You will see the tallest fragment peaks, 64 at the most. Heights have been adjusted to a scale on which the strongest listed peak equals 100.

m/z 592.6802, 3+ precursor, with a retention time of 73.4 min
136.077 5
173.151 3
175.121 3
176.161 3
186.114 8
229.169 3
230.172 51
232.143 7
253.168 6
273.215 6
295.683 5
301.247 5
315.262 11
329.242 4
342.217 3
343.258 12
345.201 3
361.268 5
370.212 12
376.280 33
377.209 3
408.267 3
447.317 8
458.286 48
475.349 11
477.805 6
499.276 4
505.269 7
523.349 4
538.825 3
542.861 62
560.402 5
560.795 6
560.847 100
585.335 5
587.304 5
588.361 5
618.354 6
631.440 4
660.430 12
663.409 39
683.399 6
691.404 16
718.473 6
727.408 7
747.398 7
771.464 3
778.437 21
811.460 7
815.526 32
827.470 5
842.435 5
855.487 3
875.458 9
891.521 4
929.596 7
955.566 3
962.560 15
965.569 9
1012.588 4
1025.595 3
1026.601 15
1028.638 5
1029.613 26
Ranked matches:
1. [TMT6plex]-M[Oxidation]QIEQLQGQVK[TMT6plex] - 99%
Mods: a TMT 6/10/11-plex tag on the N-terminus, oxidation on M1 and a TMT 6/10/11-plex tag on K11
Elemental formula: C71[13C]8H136N18[15N]2O23S
Monoisotopic mass: 1775.0017 Da
Precursor error: +9.6 ppm
Share of listed intensity explained: 23%
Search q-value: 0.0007
Source protein: DUF4349 domain-containing protein (Dhaf_2837, B8FXE2)
Observed mass: 1775.019 Da
Assignments: 230.172 = cleaved tag, 376.280 = y1, 377.209 = b1, 475.349 = y2, 505.269 = b2, 618.354 = b3, 660.430 = y4, 683.399 = b4-CH4SO, 691.404 = y10-H2O 2+, 747.398 = b4, 771.464 = y5-NH3, 811.460 = b5-CH4SO, 875.458 = b5

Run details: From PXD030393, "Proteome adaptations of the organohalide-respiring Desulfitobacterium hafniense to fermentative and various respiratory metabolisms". This sample is of Desulfitobacterium hafniense DCB-2 origin. Conditions of this sample: strain: DCB-2; material: cells; extract: OFF-Gel peptide fraction; fraction: 07. The digest was prepared with trypsin. The measurements used Orbitrap Fusion Lumos as the mass spectrometer and HCD for fragmentation.